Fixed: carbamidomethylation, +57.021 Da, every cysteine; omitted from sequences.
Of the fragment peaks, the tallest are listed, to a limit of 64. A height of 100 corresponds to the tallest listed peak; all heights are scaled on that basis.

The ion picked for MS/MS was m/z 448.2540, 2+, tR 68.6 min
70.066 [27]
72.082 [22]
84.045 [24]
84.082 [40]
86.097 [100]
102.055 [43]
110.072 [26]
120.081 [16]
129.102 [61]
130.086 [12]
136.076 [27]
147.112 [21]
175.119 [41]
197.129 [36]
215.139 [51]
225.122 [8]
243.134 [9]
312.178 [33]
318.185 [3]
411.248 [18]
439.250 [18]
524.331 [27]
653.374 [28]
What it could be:
1. ELELVHR, 0.99
Modifications: none
Formula: C39H66N12O12
Monoisotopic mass: 894.4923 Da
Error: +1.3 ppm
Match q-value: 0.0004
From protein: Pseudouridine synthase (rluC, A0A140FW35)
Residues: 138-144
Organism: Pseudomonas putida
Neutral mass: 894.493 Da
Stretches of unproven order: E1-L2
Peaks accounted for:
72.082 V immonium
84.045 E-H2O immonium
86.097 L/I immonium
102.055 a1
110.072 H immonium
175.119 y1
215.139 a2
225.122 b2-H2O
243.134 b2
312.178 y2
318.185 y5-H2O++
411.248 y3
439.250 parent-H2O++
524.331 y4
653.374 y5

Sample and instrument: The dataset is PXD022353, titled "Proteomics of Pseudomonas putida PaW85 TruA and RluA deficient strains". Material from Pseudomonas putida KT2440 was analysed. The sample was digested using trypsin. Mass spectrometer used: LTQ Orbitrap XL.